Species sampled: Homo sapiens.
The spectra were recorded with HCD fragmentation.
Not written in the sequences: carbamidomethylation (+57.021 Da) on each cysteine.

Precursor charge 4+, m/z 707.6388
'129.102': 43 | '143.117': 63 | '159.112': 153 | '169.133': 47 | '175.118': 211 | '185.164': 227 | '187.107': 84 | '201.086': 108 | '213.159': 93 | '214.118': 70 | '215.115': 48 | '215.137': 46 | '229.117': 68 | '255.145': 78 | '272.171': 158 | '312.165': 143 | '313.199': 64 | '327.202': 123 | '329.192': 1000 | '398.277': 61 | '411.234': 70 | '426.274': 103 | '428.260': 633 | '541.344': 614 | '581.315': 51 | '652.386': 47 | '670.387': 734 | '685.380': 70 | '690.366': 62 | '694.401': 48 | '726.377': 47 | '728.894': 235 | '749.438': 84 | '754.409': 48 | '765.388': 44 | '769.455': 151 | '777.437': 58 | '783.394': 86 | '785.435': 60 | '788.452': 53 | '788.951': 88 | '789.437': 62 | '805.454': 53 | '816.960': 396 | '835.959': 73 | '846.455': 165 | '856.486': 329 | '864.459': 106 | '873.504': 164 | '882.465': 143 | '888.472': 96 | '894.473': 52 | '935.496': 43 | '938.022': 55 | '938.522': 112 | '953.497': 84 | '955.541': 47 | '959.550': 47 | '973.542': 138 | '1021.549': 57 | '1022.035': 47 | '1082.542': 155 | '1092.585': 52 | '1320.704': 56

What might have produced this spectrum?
{"LVGGVGQDGVAELGVRPGGGPVSVELVGPR": 0.99}

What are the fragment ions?
VS-CO internal 159.112, y1 175.118, a2 185.164, VS internal 187.107, AE internal 201.086, b2 213.159, VGG internal 214.118, VE internal 229.117, y2-NH3 255.145, y2 272.171, y3-NH3 312.165, GVR internal 313.199, b4 327.202, y3 329.192, a5 398.277, y4-NH3 411.234, b5 426.274, y4 428.260, y5 541.344, y6 670.387, b8 726.377, b16²⁺ 754.409, b9-H2O 765.388, y7 769.455, b9 783.394, y16²⁺ 788.452, y16²⁺ iso1 788.951, y17²⁺ 816.960, y8 856.486, b10-H2O 864.459, y18²⁺ 873.504, b10 882.465, b20²⁺ 888.472, b11-H2O 935.496, y19²⁺ 938.022, y9-NH3 938.522, b11 953.497, y20²⁺ 973.542, b12 1082.542

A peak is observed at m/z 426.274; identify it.
The identity of the m/z 426.274 peak is b5: the first 5 residues (LVGGV), charge 1+.

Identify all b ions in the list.
b2, b4, b5, b8, b9, b10, b11, b12, b16 and b20.

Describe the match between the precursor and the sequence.
The mass error is -3.2 ppm, as the calculated m/z is 707.6411.

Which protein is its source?
Immunoglobulin superfamily member 8 (IGSF8, Q969P0), residues 496 to 525.